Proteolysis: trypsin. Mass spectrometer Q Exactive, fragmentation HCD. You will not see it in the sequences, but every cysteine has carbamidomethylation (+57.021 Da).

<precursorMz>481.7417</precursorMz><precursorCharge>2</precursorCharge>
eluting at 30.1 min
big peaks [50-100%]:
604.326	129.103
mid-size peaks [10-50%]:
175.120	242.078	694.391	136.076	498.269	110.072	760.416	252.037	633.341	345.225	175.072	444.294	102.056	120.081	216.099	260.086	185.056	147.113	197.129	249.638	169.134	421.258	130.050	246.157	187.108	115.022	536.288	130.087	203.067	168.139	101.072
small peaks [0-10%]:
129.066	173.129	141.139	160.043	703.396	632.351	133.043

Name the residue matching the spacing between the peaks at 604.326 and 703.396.
Peak-to-peak difference 99.070; matches valine (V), residue mass 99.068.

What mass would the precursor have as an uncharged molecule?
961.469 Da, where the mass equals 2 times (m/z − 1.00728).

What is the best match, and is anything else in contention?
DSGVCVVAR
How sure: confident, 99%

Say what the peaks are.
y5 (604.326), y1 (175.120), b3-H2O (242.078), y7 (760.416), y3 (345.225), a2 (175.072), y4 (444.294), b3 (260.086), b2-H2O (185.056), y2 (246.157), b2 (203.067), y6 (703.396), imm. C(cam) (133.043)

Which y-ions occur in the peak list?
y1, y2, y3, y4, y5, y6 and y7.

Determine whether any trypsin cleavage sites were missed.
Zero missed sites.